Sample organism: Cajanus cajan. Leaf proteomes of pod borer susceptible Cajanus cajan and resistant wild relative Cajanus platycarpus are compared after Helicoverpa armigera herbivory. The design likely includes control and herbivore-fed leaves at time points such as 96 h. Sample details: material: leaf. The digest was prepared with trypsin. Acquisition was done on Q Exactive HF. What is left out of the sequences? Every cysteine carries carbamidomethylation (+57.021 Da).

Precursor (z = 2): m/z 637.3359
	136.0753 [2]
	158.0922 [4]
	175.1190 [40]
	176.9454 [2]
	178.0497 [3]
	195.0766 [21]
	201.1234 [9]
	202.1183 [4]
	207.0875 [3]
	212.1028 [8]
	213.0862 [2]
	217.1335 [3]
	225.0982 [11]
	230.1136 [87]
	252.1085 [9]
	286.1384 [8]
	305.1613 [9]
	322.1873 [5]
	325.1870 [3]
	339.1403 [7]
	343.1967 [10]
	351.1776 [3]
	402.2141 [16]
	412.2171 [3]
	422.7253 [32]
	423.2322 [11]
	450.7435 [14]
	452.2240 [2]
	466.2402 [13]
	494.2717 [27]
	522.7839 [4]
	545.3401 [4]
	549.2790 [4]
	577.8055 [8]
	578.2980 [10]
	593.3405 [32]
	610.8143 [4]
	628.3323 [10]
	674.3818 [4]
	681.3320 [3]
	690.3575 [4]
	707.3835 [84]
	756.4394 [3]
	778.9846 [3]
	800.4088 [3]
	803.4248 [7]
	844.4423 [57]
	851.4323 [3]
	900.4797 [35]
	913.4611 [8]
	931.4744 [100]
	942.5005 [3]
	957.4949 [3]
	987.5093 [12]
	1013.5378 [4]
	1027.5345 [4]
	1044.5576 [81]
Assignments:
158.0922 y1-NH3
175.1190 y1
201.1234 internal-LS
202.1183 a2
207.0875 internal-SH-H2O
212.1028 b2-H2O
213.0862 b2-NH3
225.0982 internal-SH
230.1136 b2
252.1085 internal-HN
305.1613 y2-NH3
322.1873 y2
325.1870 b3-H2O
339.1403 internal-SHN
343.1967 b3
351.1776 internal-HNV
412.2171 b4-H2O
422.7253 y7++
423.2322 y3
452.2240 internal-LSHN
466.2402 y8++
494.2717 y4
522.7839 y9++
549.2790 b5-H2O
577.8055 y10-H2O++
578.2980 y10-NH3++
593.3405 y5
628.3323 precursor-H2O++
681.3320 b6
690.3575 y6-NH3
707.3835 y6
844.4423 y7
851.4323 b8
913.4611 y8-H2O
931.4744 y8
1027.5345 y9-NH3
1044.5576 y9
Best candidate: TQLSHNVATFR
P(correct): 99%
Next best: none found
Modified residues: none | Error: -0.2 ppm | Matched intensity: 82% | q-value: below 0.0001 | Observed mass: 1272.657 Da | Order not shown by the fragments: T1-Q2